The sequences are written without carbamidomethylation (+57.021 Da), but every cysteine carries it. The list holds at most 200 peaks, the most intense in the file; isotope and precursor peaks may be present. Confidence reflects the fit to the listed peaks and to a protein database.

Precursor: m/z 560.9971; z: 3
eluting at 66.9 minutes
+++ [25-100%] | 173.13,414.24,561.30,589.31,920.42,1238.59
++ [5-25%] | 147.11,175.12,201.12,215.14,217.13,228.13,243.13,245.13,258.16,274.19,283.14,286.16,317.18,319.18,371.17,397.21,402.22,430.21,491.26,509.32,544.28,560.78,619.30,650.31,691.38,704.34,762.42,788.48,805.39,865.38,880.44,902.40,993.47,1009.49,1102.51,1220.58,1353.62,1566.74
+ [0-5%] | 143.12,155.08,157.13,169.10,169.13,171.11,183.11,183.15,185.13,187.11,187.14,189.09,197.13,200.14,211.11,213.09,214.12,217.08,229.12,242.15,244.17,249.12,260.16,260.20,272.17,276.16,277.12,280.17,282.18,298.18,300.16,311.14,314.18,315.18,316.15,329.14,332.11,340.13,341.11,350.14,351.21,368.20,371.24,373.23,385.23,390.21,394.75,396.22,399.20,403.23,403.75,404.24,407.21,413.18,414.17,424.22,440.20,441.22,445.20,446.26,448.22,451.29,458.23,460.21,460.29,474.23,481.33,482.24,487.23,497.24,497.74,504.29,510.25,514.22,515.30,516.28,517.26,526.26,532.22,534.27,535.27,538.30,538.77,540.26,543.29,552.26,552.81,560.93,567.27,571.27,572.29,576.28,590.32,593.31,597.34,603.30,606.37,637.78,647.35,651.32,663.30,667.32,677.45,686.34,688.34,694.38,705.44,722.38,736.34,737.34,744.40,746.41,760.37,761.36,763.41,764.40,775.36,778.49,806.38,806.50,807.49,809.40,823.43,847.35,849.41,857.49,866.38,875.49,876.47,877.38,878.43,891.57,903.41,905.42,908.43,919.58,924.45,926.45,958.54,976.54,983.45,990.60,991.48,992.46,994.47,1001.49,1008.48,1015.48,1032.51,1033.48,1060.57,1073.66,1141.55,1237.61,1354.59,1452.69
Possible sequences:
- VRPGVPVTLATVTSQR (very likely)
Formula: C73H129N23O22; Monoisotopic mass: 1679.9683 Da; Precursor mass error: +0.7 ppm; Intensity explained: 12%; Bond coverage: 9 of 15; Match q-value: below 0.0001
Peaks accounted for: {"691.38": "y6", "509.32": "b5", "175.12": "y1", "762.42": "y7", "491.26": "y4", "788.48": "b8-H2O", "286.16": "y2-NH3", "806.50": "b8", "705.44": "b7", "606.37": "b6", "744.40": "y7-H2O", "875.49": "y8", "677.45": "a7", "976.54": "y9", "390.21": "y3", "857.49": "y8-H2O", "919.58": "b9", "474.23": "y4-NH3", "958.54": "y9-H2O", "1073.66": "b11-H2O", "481.33": "a5", "403.75": "b8 2+", "778.49": "a8", "460.29": "b9 2+", "394.75": "b8-H2O 2+", "451.29": "b9-H2O 2+"}
Apparently also in the isolation window: SLDTDWEVR [z=2] - b2 201.12, y2 274.19, b3 316.15, y4 589.31, y5 704.34, y6 805.39, b7 847.35, y7 920.42

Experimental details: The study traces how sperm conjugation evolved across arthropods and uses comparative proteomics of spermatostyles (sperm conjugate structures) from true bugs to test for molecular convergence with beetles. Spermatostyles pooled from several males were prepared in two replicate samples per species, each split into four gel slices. The sample: organism: Cuerna striata; material: spermatostyles (pooled from several males); extract: SDS-PAGE gel slice, in-gel tryptic digest; fraction: gel slice 4. The proteins had been digested by trypsin. Measured on Orbitrap Fusion Lumos.